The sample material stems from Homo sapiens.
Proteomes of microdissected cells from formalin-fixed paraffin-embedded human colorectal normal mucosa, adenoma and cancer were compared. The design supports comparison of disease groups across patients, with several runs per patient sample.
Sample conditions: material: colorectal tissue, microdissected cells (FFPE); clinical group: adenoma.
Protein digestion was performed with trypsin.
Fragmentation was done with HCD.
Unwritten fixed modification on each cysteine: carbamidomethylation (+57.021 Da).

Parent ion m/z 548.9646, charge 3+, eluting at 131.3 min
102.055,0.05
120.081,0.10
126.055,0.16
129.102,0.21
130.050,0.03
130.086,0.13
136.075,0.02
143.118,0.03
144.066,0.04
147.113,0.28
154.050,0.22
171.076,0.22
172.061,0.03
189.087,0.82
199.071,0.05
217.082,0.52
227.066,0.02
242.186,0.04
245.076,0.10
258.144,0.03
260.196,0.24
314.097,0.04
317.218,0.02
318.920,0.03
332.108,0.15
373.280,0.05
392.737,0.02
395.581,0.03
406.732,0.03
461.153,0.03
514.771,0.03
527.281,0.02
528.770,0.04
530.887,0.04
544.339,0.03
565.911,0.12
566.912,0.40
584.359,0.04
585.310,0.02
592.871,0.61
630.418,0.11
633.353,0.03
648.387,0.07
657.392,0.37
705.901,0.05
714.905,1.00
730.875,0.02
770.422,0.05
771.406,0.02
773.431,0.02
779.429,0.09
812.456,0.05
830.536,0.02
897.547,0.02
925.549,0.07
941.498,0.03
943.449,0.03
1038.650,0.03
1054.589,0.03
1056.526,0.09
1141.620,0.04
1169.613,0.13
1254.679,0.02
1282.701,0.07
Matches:
1. SEDEPTRSLSGLILK - firm, 99%
Modified residues: none | Share of listed intensity explained: 69% | Precursor neutral mass: 1643.872 Da | Stretches of unproven order: T6-R7, S8-L9, S10-L12
Peak labels: 714.91 y13(2+); 189.09 a2; 592.87 y11(2+); 217.08 b2; 657.39 y12(2+); 147.11 y1; 260.20 y2; 129.10 y1-18; 332.11 b3; 130.09 y1-17; 630.42 y6; 245.08 int ED; 779.43 y14(2+); 648.39 y12-18(2+); 770.42 y14-18(2+); 373.28 y3; 102.06 imm E; 199.07 b2-18; 705.90 y13-18(2+); 242.19 y2-18; 584.36 y11-17(2+); 314.10 b3-18; 544.34 y10(2+); 258.14 int LSG; 461.15 b4; 227.07 int ED-18; 830.54 y8